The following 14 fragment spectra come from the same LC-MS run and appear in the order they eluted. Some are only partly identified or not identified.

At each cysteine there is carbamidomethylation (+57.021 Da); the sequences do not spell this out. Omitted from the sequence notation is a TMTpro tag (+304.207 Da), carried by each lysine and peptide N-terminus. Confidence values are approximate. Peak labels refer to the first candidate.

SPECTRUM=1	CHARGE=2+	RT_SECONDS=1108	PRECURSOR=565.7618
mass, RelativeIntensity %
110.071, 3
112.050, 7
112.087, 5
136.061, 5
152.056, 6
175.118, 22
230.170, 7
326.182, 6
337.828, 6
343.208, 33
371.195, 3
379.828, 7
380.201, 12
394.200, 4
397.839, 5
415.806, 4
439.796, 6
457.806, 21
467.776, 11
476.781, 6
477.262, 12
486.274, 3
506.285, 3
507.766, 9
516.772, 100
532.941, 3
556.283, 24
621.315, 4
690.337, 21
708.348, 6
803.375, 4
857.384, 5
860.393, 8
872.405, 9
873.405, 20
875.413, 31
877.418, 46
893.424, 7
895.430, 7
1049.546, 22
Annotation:
ion	m/z
y1+ +R	175.118
y3+ +PA	343.208
b2+ +GD	477.262
b4+ +SG	621.315
y3-NH3+	326.182
y6-H3PO4+	556.283
b5-H3PO4+	690.337
p-H3PO4++	516.772
immonium R-NH3	112.087
Proposed peptides:
- GDSGS[Phospho]PAR - 98%

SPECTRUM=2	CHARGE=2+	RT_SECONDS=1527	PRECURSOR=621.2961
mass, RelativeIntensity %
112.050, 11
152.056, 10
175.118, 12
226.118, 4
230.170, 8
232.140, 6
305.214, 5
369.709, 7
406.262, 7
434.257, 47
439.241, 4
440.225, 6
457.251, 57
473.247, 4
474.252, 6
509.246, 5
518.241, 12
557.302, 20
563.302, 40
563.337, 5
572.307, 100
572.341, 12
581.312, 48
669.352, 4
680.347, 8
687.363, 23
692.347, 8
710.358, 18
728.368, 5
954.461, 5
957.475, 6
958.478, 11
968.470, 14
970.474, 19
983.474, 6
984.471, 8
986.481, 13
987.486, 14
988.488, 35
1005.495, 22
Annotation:
ion	m/z
y1+ +R	175.118
y2+ +G	232.140
y4+ +PQ	457.251
b1+ +E	434.257
y4-H2O+	439.241
y4-NH3+	440.225
y7-H3PO4+	710.358
b4-H3PO4+	687.363
a1+	406.262
p-H3PO4++	572.307
int. PQ	226.118
cleaved tag	305.214
Proposed peptides:
- EPSS[Phospho]PQGR - 85%
- EPS[Phospho]SPQGR - 15%
These differ only in where the modification sits.

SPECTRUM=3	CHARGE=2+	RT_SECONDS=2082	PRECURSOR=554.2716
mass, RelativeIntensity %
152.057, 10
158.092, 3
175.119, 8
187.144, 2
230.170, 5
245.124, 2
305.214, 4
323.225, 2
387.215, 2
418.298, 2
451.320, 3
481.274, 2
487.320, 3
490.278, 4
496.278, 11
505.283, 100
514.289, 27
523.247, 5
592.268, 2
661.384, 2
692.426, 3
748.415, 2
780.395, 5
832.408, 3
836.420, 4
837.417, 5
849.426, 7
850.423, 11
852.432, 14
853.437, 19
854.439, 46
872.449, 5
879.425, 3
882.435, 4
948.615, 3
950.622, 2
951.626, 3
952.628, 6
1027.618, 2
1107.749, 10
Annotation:
ion	m/z
y1+ +R	175.119
y5+	523.247
b1+ +L	418.298
y1-NH3+	158.092
y2-NH3+	245.124
y6-H3PO4+	592.268
b2-H3PO4+	487.320
b4-H3PO4+	661.384
b5-H3PO4+	748.415
p-H3PO4++	505.283
cleaved tag	305.214
Proposed peptides:
- LS[Phospho]SSSSR - 95%

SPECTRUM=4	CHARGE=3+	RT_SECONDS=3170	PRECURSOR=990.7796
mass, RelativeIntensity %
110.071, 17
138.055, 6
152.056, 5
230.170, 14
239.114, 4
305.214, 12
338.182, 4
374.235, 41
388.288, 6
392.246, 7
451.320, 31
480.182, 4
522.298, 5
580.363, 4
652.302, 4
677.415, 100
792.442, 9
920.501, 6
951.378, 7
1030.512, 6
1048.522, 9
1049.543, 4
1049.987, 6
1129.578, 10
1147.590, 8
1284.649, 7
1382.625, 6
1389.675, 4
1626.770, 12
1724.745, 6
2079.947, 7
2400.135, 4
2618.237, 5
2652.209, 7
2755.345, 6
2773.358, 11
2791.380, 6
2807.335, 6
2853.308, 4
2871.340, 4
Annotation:
ion	m/z
y1+ +K	451.320
y2+ +E	580.363
y3+ +P	677.415
y4+ +D	792.442
y5+ +Q	920.501
y6+ +E	1049.543
b10+	1382.625
y10-H3PO4+	1389.675
b3-H2O+	652.302
b8-H3PO4+	1048.522
b9-H3PO4+	1147.590
b10-H3PO4+	1284.649
b14-H3PO4+	1724.745
int. HT	239.114
int. VHT	338.182
immonium H	110.071
cleaved tag	305.214
Proposed peptides:
- S[Phospho]PTSTNSSVHTGS[Phospho]DVEQDPEK - 75%
- SPT[Phospho]STNSSVHTGS[Phospho]DVEQDPEK - 10%
These differ only in where the modification sits.

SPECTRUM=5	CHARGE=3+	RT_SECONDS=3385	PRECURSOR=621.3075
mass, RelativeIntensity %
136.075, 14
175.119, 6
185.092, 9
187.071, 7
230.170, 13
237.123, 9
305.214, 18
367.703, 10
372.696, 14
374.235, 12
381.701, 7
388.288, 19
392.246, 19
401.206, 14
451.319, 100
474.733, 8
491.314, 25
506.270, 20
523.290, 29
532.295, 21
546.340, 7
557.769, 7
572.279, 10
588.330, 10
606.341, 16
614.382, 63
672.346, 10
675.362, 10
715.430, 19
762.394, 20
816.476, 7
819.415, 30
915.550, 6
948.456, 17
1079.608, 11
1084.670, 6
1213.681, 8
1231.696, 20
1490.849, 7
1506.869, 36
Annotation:
ion	m/z
y1+ +K	451.319
y2+ +Y	614.382
y3+ +T	715.430
y4+ +T	816.476
b1+ +S	392.246
b2+ +V	491.314
b3+ +D	606.341
b3-H2O+	588.330
b4-H3PO4+	675.362
b5-H3PO4+	762.394
b6-H3PO4+	819.415
b7-H3PO4+	948.456
int. GE	187.071
immonium Y	136.075
cleaved tag	305.214
Proposed peptides:
- SVDS[Phospho]SGETTYK - 70%
- SVDSS[Phospho]GETTYK - 30%
These differ only in where the modification sits.

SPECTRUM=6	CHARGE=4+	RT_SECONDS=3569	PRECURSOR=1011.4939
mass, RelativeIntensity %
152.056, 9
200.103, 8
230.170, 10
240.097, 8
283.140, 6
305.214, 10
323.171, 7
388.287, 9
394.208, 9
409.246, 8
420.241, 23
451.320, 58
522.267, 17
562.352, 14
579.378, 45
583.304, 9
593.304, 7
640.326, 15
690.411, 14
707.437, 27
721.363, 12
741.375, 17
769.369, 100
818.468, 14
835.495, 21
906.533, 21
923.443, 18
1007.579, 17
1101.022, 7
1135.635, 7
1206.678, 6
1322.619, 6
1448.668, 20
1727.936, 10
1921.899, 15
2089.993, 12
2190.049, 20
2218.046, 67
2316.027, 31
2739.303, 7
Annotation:
ion	m/z
y1+ +K	451.320
y2+ +Q	579.378
y3+ +Q	707.437
y4+ +Q	835.495
y5+ +A	906.533
y6+ +T	1007.579
y7+ +Q	1135.635
y8+ +A	1206.678
y13+	1727.936
b1+ +D	420.241
b2+ +Y	583.304
b3+ +G	640.326
b4+ +E	769.369
b6+ +PG	923.443
b11+	1322.619
b20+	2316.027
y2-NH3+	562.352
y3-NH3+	690.411
y4-NH3+	818.468
b13-H3PO4+	1448.668
b17-H3PO4+	1921.899
b19-H3PO4+	2089.993
b20-H3PO4+	2218.046
b25-H3PO4+	2739.303
a4+	741.375
int. AQ	200.103
int. QPP	323.171
int. PAQP	394.208
int. PPQAQ	522.267
int. PPQAQA	593.304
cleaved tag	305.214
Proposed peptides:
- DYGEPGPSSGAGS[Phospho]PYGRPAQPPQAQAQTAQQQK - 95%

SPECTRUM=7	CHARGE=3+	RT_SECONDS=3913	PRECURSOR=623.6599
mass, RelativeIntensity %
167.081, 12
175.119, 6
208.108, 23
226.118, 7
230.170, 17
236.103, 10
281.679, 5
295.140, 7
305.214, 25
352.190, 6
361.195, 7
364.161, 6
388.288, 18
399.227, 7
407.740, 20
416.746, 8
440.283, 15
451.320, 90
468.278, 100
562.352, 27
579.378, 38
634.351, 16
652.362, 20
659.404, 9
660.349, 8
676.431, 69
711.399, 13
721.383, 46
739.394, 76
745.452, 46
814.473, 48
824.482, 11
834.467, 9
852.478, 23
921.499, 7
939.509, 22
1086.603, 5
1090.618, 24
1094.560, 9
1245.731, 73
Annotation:
ion	m/z
y1+ +K	451.320
y2+ +Q	579.378
y3+ +P	676.431
b1+ +Y	468.278
b3+ +PS	652.362
b4+ +S	739.394
b5+ +I	852.478
b6+ +S	939.509
y2-NH3+	562.352
y2-NH3++	281.679
y3-NH3+	659.404
y4-H3PO4+	745.452
y5-H3PO4++	416.746
b3-H2O+	634.351
b4-H2O+	721.383
b5-H2O+	834.467
b6-H2O+	921.499
a1+	440.283
a4+	711.399
a5+	824.482
int. PQ	226.118
cleaved tag	305.214
Proposed peptides:
- YPSSISSS[Phospho]PQK - 95%

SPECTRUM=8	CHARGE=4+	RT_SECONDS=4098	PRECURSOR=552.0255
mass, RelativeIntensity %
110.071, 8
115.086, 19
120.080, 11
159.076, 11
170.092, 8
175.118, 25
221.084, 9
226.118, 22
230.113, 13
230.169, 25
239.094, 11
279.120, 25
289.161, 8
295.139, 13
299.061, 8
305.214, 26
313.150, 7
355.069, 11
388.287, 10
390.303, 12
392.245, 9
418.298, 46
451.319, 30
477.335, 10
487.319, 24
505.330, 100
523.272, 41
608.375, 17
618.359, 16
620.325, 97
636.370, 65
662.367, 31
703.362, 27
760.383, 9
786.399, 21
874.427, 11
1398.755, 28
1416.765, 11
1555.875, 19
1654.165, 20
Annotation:
ion	m/z
y1+ +R	175.118
y2+ +N	289.161
y4+ +PH	523.272
y5+ +P	620.325
b1+ +L	418.298
b2+ +S	505.330
b3+ +M	636.370
y6-H3PO4+	703.362
b2-H2O+	487.319
b3-H2O+	618.359
a1+	390.303
a2+	477.335
a3+	608.375
int. SA	159.076
int. PQ	226.118
int. SAA	230.113
int. PQS-H2O	295.139
int. PQS	313.150
immonium H	110.071
cleaved tag	305.214
Proposed peptides:
- LSMPQSAAVNTT[Phospho]PPHNR - 95%

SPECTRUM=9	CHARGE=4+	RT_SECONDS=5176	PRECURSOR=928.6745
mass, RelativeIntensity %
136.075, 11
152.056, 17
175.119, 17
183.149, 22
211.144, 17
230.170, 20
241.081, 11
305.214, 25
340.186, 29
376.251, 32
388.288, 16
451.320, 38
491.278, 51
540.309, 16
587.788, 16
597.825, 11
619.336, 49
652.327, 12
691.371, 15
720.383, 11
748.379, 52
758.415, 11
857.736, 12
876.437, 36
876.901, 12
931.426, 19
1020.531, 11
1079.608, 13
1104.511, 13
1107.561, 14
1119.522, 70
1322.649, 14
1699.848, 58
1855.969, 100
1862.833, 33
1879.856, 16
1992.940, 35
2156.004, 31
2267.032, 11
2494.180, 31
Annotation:
ion	m/z
y1+ +R	175.119
y7+	1079.608
y7++	540.309
y8++ +D	597.825
b1+ +A	376.251
b2+ +D	491.278
b3+ +Q	619.336
b4+ +E	748.379
b5+ +Q	876.437
b7+ +QD	1119.522
y14-H3PO4+	1879.856
y15-H3PO4+	1992.940
y16-H3PO4+	2156.004
a4+	720.383
int. PL-CO	183.149
int. PL	211.144
int. PLE	340.186
immonium Y	136.075
cleaved tag	305.214
Proposed peptides:
- ADQEQQDPLEYLQS[Phospho]DEEDDEKSGAQR - 85%

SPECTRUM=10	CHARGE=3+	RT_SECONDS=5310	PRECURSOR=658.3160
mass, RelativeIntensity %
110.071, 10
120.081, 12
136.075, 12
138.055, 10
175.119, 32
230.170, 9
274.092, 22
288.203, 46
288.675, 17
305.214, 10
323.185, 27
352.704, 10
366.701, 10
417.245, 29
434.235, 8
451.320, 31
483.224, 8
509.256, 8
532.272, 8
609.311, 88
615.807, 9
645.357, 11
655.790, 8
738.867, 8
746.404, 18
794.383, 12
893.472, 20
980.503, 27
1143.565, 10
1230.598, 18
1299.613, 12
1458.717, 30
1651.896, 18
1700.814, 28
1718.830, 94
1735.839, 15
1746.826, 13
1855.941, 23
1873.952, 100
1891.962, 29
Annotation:
ion	m/z
y1+ +R	175.119
y2+ +L	288.203
y3+ +E	417.245
y4+ +D	532.272
y5+ +L	645.357
y5++	323.185
y6+ +T	746.404
y7+ +F	893.472
y8+ +S	980.503
y9+ +Y	1143.565
y10++ +S[Phospho]	655.790
b2++ +RD	288.675
y11-H3PO4+	1299.613
b4-H3PO4++	366.701
b8-H3PO4+	1230.598
b8-H3PO4++	615.807
b10-H3PO4+	1458.717
b11-H3PO4++	794.383
immonium F	120.081
immonium Y	136.075
cleaved tag	305.214
Proposed peptides:
- RDSS[Phospho]YSFTLDELR - 95%
- RDS[Phospho]SYSFTLDELR - 5%
These differ only in where the modification sits.

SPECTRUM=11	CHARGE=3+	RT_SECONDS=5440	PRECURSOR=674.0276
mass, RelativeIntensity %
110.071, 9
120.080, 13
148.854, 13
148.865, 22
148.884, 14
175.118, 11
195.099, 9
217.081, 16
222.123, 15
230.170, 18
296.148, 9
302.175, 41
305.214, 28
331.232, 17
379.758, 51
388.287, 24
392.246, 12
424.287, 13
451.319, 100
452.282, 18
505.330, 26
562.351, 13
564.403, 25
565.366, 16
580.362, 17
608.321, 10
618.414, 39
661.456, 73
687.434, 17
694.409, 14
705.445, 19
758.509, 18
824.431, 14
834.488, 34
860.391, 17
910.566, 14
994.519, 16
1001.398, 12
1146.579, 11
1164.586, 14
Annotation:
ion	m/z
y1+ +K	451.319
y2+ +I	564.403
y3+ +P	661.456
y3++	331.232
y4+ +P	758.509
y4++	379.758
b1+ +S	392.246
b2+ +L	505.330
b3+ +L	618.414
b4+ +S	705.445
b5+ +E	834.488
b6+ +C	994.519
b4-H2O+	687.434
b8-H3PO4+	1164.586
int. SE	217.081
cleaved tag	305.214
Proposed peptides:
- SLLSECST[Phospho]PPIK - 55%
- SLLSECS[Phospho]TPPIK - 45%
These differ only in where the modification sits.

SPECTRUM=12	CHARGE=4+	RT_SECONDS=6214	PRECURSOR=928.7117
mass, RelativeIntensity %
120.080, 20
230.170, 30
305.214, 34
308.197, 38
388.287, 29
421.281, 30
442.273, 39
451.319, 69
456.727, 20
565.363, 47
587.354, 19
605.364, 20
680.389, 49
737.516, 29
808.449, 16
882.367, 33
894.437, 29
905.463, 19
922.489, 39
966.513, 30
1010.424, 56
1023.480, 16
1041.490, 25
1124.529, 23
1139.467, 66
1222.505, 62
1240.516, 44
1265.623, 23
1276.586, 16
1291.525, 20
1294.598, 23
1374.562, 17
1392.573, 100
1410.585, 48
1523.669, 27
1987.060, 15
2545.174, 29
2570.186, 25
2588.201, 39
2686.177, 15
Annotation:
ion	m/z
y1+ +K	451.319
y2+ +N	565.363
y3+ +D	680.389
y4+ +Q	808.449
y5+ +N	922.489
y8+ +EDV	1265.623
y15+	1987.060
b1+ +H	442.273
b5+	882.367
b6+ +Q	1010.424
b7+ +E	1139.467
b8+ +T	1240.516
y5-NH3+	905.463
b6-H3PO4++	456.727
b7-H3PO4+	1041.490
b8-H2O+	1222.505
b10-H2O+	1410.585
b11-H2O+	1523.669
int. PPL	308.197
int. PPLL	421.281
int. PSPPLL	605.364
cleaved tag	305.214
Proposed peptides:
- HSS[Phospho]GEQETSTLPSPPLLTTVEDVNQDNK - 65%
- HS[Phospho]SGEQETSTLPSPPLLTTVEDVNQDNK - 25%
These differ only in where the modification sits.

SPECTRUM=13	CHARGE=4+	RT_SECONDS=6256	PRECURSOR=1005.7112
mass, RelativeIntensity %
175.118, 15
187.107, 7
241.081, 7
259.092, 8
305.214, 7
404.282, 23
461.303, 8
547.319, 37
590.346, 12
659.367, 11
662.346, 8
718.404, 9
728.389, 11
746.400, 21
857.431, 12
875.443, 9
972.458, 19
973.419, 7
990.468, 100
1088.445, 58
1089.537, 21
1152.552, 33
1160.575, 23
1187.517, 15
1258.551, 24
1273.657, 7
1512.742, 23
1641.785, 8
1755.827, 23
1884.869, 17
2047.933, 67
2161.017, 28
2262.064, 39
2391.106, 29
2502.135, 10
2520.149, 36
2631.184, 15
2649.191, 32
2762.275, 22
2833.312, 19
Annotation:
ion	m/z
y1+ +R	175.118
y5+	547.319
y6+ +D	662.346
y10+	1152.552
y13+ +GFR	1512.742
y14+ +E	1641.785
y15+ +N	1755.827
y16+ +E	1884.869
y17+ +Y	2047.933
y18+ +I	2161.017
y19+ +T	2262.064
y20+ +E	2391.106
y21+ +E	2520.149
y22+ +E	2649.191
y23+ +L	2762.275
y24+ +A	2833.312
b1+ +V	404.282
b2+ +G	461.303
b3+ +E	590.346
b6+ +S[Phospho]SE	973.419
b7+ +D	1088.445
b8+ +V	1187.517
b9+ +A	1258.551
y21-H2O+	2502.135
y22-H2O+	2631.184
b4-H3PO4+	659.367
b5-H3PO4+	746.400
b6-H3PO4+	875.443
b7-H3PO4+	990.468
b8-H3PO4+	1089.537
b9-H3PO4+	1160.575
b10-H3PO4+	1273.657
int. EE-H2O	241.081
int. EE	259.092
cleaved tag	305.214
Proposed peptides:
- VGES[Phospho]SEDVALEEETIYENEGFRPYTEDTLSAR - 70%
- VGESS[Phospho]EDVALEEETIYENEGFRPYTEDTLSAR - 30%
These differ only in where the modification sits.

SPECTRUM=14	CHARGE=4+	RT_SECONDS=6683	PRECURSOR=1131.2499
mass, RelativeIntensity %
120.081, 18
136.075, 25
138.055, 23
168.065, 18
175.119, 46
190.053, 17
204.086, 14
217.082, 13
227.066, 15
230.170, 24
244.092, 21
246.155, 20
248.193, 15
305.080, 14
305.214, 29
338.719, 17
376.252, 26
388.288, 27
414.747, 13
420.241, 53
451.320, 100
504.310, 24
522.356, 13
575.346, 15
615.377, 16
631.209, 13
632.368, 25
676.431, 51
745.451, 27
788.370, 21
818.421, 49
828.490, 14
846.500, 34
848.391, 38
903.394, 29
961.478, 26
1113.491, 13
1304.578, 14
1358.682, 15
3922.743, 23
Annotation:
ion	m/z
y1+ +R	175.119
y2+ +A	246.155
y6+	788.370
y7+ +D	903.394
b1+ +A	376.252
b2+ +Q	504.310
b3+ +A	575.346
b4+ +G	632.368
b5+ +L	745.451
b6+ +T	846.500
y9-NH3+	1113.491
b6-H2O+	828.490
b11-H2O+	1358.682
int. PPS[Phospho]PGD	631.209
immonium F	120.081
immonium Y	136.075
cleaved tag	305.214
Proposed peptides:
- AQAGLTATDENEDDLGLPPS[Phospho]PGDSSYYQDQVDEFHEAR - 30%
- AQAGLTAT[Phospho]DENEDDLGLPPSPGDSSYYQDQVDEFHEAR - 25%
- AQAGLTATDENEDDLGLPPSPGDS[Phospho]SYYQDQVDEFHEAR - 10%
- AQAGLTATDENEDDLGLPPSPGDSS[Phospho]YYQDQVDEFHEAR - 10%
These differ only in where the modification sits.

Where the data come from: Species: Mus musculus. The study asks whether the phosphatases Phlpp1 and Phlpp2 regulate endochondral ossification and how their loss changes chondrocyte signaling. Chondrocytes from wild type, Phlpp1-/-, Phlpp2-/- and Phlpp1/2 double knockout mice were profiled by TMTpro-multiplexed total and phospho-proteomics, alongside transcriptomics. Recorded for this sample: material: chondrocytes; extract: phosphopeptide enriched (Fe-NTA); fraction: 03. The sample was digested using trypsin. The instrument was Orbitrap Fusion Lumos.